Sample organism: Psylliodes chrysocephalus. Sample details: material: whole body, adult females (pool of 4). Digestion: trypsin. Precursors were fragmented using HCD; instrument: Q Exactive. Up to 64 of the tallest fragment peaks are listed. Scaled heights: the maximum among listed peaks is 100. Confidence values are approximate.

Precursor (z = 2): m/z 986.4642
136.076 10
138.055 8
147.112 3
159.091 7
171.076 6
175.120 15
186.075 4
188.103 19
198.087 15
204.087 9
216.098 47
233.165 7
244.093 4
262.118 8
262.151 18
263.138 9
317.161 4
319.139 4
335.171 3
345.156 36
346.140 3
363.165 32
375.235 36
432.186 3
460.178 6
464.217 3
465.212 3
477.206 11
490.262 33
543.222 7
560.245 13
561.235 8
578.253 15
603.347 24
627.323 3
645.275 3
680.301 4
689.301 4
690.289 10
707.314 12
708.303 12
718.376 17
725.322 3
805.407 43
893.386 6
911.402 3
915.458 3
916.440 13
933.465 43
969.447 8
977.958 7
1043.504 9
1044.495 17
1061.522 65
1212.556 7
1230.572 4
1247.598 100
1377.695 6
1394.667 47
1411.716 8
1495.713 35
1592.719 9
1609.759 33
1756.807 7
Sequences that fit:
1) NTFNTFWQQSDIDLSR | firm
PTMs: none
Matched intensity: 86%
Cleavages seen: 14 of 15
Measured neutral mass: 1970.914 Da
Order not fixed by the main ion series: N1-T2
Assignments:
m/z 175.120: y1
m/z 262.151: y2
m/z 375.235: y3
m/z 490.262: y4
m/z 603.347: y5
m/z 718.376: y6
m/z 805.407: y7
m/z 933.465: y8
m/z 1061.522: y9
m/z 1247.598: y10
m/z 1394.667: y11
m/z 1495.713: y12
m/z 1609.759: y13
m/z 1756.807: y14
m/z 216.098: b2
m/z 363.165: b3
m/z 477.206: b4
m/z 578.253: b5
m/z 725.322: b6
m/z 911.402: b7
m/z 915.458: y8-H2O
m/z 916.440: y8-NH3
m/z 1043.504: y9-H2O
m/z 1044.495: y9-NH3
m/z 1230.572: y10-NH3
m/z 1592.719: y13-NH3
m/z 198.087: b2-H2O
m/z 345.156: b3-H2O
m/z 346.140: b3-NH3
m/z 460.178: b4-NH3
m/z 560.245: b5-H2O
m/z 561.235: b5-NH3
m/z 707.314: b6-H2O
m/z 708.303: b6-NH3
m/z 893.386: b7-H2O
m/z 188.103: a2
m/z 335.171: a3
m/z 977.958: precursor-NH3^2
m/z 262.118: internal FN
m/z 464.217: internal TFNT
m/z 159.091: immonium W